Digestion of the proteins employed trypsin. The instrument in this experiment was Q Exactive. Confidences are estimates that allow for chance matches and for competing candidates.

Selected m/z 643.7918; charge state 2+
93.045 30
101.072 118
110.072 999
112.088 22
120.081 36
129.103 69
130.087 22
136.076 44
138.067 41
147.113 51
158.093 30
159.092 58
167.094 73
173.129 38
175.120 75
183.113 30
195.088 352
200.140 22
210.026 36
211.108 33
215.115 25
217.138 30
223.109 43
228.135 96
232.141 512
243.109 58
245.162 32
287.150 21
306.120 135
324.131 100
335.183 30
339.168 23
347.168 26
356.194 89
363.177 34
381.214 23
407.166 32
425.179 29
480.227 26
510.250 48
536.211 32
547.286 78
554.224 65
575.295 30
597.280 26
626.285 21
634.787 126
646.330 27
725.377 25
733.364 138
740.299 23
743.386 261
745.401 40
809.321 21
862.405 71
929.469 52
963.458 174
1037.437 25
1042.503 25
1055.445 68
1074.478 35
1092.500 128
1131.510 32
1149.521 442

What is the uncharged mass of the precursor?
The value is 1285.569 Da, the product of (m/z − 1.00728) and 2.

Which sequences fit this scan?
HGETEWSLDGR - almost certain

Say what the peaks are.
175.120: y1+ | 232.141: y2+ | 347.168: y3+ | 547.286: y5+ | 733.364: y6+ | 862.405: y7+ | 963.458: y8+ | 1092.500: y9+ | 1149.521: y10+ | 195.088: b2+ | 324.131: b3+ | 425.179: b4+ | 554.224: b5+ | 740.299: b6+ | 1055.445: b9+ | 158.093: y1-NH3+ | 215.115: y2-NH3+ | 1074.478: y9-H2O+ | 1131.510: y10-H2O+ | 306.120: b3-H2O+ | 407.166: b4-H2O+ | 536.211: b5-H2O+ | 809.321: b7-H2O+ | 1037.437: b9-H2O+ | 167.094: a2+ | 634.787: precursor-H2O++ | 110.072: imm. H | 112.088: imm. R-NH3 | 159.092: imm. W
Apparently also in the isolation window: LNQWPAGHFSK, 2+, precursor 642.83. Ions: 147.113: y1+ | 228.135: b2+ | 356.194: b3+ | 381.214: y3+ | 575.295: y5+ | 646.330: y6+ | 743.386: y7+ | 929.469: y8+